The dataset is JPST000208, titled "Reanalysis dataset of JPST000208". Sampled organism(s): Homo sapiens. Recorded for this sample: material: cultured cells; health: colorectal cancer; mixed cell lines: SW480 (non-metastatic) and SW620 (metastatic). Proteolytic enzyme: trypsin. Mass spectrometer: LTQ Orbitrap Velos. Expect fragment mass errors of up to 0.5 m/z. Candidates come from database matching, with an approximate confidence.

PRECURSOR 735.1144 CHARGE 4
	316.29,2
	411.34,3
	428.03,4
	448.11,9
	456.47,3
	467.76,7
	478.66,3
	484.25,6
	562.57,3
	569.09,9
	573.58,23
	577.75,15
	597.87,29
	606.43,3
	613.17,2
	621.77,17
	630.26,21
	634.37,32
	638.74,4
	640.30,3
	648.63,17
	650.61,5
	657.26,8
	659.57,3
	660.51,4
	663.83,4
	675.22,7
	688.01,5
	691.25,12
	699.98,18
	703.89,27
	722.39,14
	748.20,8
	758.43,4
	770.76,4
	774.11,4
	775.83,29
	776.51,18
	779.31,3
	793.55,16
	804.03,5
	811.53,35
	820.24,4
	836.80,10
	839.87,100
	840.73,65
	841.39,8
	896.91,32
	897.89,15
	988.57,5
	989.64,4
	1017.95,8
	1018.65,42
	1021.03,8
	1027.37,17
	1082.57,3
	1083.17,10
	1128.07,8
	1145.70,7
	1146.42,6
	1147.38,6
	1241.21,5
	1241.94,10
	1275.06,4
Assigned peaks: y10(2+) at 634.37; y13(2+) +GLL at 775.83; y14(2+) +A at 811.53; y15(2+) +G at 839.87; y16(2+) +L at 896.91; y17(3+) +A at 621.77; y19(2+) +GD at 1017.95; y20(2+) +E at 1082.57; b4 at 448.11; b6 +LN at 675.22; b11 at 1146.42; b22(2+) at 1145.70; b6-H2O at 657.26; y5-H2O or b12(2+) at 630.26
Potential peptides:
* SC[+57.0215]TVLNVEGDALGAGLLQNYVDRTESR (very likely, 90%)
Chemical formula: C122H201N37O45S | Calculated monoisotopic mass: 2936.4298 Da | Protein: Neutral amino acid transporter B(0) (SLC1A5, Q15758) | Neutral mass: 2936.428 Da